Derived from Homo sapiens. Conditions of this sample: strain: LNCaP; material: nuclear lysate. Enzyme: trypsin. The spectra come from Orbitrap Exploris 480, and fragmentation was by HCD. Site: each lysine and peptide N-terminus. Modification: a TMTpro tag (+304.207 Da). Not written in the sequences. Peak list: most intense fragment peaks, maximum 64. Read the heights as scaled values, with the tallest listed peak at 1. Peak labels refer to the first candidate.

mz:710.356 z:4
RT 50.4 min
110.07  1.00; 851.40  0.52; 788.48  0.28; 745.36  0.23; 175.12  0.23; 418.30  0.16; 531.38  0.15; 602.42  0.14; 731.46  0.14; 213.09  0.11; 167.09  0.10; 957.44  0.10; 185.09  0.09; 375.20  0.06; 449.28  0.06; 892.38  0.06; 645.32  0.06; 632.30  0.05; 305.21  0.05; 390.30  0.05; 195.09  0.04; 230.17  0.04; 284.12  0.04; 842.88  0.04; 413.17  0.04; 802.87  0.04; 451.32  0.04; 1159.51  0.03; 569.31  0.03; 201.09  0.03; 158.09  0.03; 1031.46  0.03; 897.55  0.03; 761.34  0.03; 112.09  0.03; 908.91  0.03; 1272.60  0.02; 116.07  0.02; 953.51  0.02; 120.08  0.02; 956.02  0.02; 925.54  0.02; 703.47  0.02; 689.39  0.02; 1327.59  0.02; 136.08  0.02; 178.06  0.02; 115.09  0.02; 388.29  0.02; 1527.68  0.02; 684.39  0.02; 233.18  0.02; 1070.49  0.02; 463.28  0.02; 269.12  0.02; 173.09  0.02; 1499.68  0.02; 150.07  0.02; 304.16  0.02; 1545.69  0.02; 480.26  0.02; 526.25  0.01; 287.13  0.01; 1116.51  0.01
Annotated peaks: 175.12 (y1); 304.16 (y2); 375.20 (y3); 632.30 (y5); 761.34 (y6); 892.38 (y7); 645.32 (y10^2+); 745.36 (y12^2+); 802.87 (y13^2+); 851.40 (y14^2+); 908.91 (y15^2+); 957.44 (y16^2+); 418.30 (b1); 531.38 (b2); 602.42 (b3); 731.46 (b4); 788.48 (b5); 925.54 (b6); 463.28 (b6^2+); 569.31 (b8^2+); 158.09 (y1-17); 287.13 (y2-17); 1031.46 (y8-17); 1159.51 (y9-17); 1272.60 (y10-17); 842.88 (y14-17^2+); 390.30 (a1); 703.47 (a4); 897.55 (a6); 167.09 (int(GH-28)); 173.09 (int(AE-28)); 185.09 (int(PD-28)); 195.09 (int(GH)); 201.09 (int(AE)); 213.09 (int(PD)); 284.12 (int(PDA)); 413.17 (int(PDAE)); 526.25 (int(PDAEL)); 110.07 (H immonium); 112.09 (R-17 immonium); 305.21 (intact tag)
Sequences that fit:
* LLAEGHPDPDAELQRMEQEAER (prob. 99%)
Calculated monoisotopic mass: 2837.3939 Da
Share of listed intensity explained: 89%
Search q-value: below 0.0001
Protein's organism: Homo sapiens
Observed mass: 2837.395 Da
Order taken from the database: A11-E12, L13-R15, Q18-E19